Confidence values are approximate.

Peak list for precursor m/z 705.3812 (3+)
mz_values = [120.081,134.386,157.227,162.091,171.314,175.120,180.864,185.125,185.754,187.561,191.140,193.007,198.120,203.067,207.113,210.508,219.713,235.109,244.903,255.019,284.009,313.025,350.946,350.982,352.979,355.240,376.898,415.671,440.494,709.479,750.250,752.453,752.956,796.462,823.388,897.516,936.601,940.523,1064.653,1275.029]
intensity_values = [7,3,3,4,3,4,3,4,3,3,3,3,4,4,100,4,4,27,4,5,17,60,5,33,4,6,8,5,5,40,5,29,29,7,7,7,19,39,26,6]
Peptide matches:
1. SFSDSSPQTIQGGLPPLVKR, probability 90%
PTMs: none; Monoisotopic mass: 2113.1168 Da; Precursor mass error: +2.4 ppm; Explained intensity: 60%; Backbone bonds with an ion: 6 of 19; Neutral mass: 2113.122 Da; Order taken from the database: S1-F2, S3-S6, P7-I10, G12-L14, P15-K19
What each peak is: 175.120: y1, 709.479: y6, 355.240: y6 2+, 936.601: y9, 1064.653: y10, 752.453: y14 2+, 940.523: y18 2+, 235.109: b2, 207.113: a2, 203.067: internal SD, 120.081: Imm-F, 752.956: y14 2+ iso1

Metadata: The origin of the sample is Homo sapiens. Proteins were subjected to digestion with trypsin. The method of fragmentation was HCD.